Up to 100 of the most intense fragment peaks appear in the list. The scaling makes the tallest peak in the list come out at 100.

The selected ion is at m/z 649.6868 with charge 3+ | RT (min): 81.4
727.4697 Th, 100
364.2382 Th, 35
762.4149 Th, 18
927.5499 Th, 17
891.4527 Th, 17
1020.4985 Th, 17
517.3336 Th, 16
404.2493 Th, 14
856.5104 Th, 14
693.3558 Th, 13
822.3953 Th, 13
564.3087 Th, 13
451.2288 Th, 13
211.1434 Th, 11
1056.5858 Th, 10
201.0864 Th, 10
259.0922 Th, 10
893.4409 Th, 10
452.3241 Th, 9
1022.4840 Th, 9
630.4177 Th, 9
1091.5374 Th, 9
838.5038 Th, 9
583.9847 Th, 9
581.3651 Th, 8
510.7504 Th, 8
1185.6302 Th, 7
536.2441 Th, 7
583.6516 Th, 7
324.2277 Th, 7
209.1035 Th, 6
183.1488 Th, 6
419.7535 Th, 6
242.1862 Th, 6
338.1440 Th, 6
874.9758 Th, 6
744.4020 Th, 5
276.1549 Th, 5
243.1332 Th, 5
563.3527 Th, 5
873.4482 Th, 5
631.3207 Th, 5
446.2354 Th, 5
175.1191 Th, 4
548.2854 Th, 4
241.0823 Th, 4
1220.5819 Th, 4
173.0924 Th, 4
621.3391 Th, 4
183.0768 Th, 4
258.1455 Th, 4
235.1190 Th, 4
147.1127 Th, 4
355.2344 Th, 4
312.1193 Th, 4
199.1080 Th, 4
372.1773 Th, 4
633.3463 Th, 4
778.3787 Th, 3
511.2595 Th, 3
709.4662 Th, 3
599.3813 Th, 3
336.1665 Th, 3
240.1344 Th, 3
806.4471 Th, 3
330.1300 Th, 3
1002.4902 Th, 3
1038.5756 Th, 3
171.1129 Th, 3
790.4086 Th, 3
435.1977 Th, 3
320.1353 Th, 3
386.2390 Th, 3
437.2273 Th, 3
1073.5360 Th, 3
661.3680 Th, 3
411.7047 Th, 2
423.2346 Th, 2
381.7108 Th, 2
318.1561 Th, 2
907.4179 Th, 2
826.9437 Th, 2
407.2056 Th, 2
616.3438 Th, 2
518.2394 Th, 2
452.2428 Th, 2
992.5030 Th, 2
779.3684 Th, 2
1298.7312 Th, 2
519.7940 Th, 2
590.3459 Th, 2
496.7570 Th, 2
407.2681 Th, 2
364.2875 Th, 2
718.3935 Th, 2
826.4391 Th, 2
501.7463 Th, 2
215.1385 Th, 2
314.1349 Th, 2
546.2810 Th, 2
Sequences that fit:
#1 TPHAEILEEAEPLLKEK - 0.99
Mods: none | Precursor mass error: +1.3 ppm | Backbone bonds with an ion: 15 of 16 | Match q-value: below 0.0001 | Source protein: Lipoprotein (BATR1942_14285, A0ABN3ZES5) | Organism: Bacillus atrophaeus | Neutral mass: 1946.039 Da
Peak assignments: 147.1127 y1; 276.1549 y2; 404.2493 y3; 517.3336 y4; 630.4177 y5; 727.4697 y6; 364.2382 y6++; 856.5104 y7; 927.5499 y8; 1056.5858 y9; 1185.6302 y10; 1298.7312 y11; 806.4471 y14++; 874.9758 y15++; 583.6516 y15+++; 199.1080 b2; 336.1665 b3; 407.2056 b4; 536.2441 b5; 762.4149 b7; 381.7108 b7++; 891.4527 b8; 446.2354 b8++; 1020.4985 b9; 510.7504 b9++; 1091.5374 b10; 1220.5819 b11; 258.1455 y2-H2O; 386.2390 y3-H2O; 709.4662 y6-H2O; 355.2344 y6-H2O++; 838.5038 y7-H2O; 419.7535 y7-H2O++; 1038.5756 y9-H2O; 519.7940 y9-H2O++; 318.1561 b3-H2O; 518.2394 b5-H2O; 631.3207 b6-H2O; 744.4020 b7-H2O; 873.4482 b8-H2O; 437.2273 b8-H2O++; 1002.4902 b9-H2O; 501.7463 b9-H2O++; 1073.5360 b10-H2O; 171.1129 a2; 992.5030 a9; 173.0924 internal AE-CO; 183.0768 internal AE-H2O; 183.1488 internal PL-CO; 201.0864 internal AE; 209.1035 internal HA; 211.1434 internal PL; 215.1385 internal EI-CO; 235.1190 internal PH; 241.0823 internal EE-H2O; 242.1862 internal LK; 243.1332 internal EI; 259.0922 internal EE; 312.1193 internal EEA-H2O; 320.1353 internal HAE-H2O; 324.2277 internal PLL; 330.1300 internal EEA; 338.1440 internal HAE; 372.1773 internal LEE; 435.1977 internal PHAE; 451.2288 internal HAEI; 452.3241 internal PLLK; 548.2854 internal PHAEI; 581.3651 internal PLLKE; 661.3680 internal PHAEIL; 583.9847 y15+++ isotope

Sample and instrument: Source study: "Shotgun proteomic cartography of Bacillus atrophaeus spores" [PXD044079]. Sample source (organism): Bacillus atrophaeus ATCC 9372. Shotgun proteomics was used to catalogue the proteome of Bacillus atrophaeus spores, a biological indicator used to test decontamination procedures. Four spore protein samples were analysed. Sample conditions: strain: ATCC 9372; material: spores; extract: SDS-PAGE single band, trypsin digest. The digest was prepared with trypsin. The instrument used was Q Exactive HF.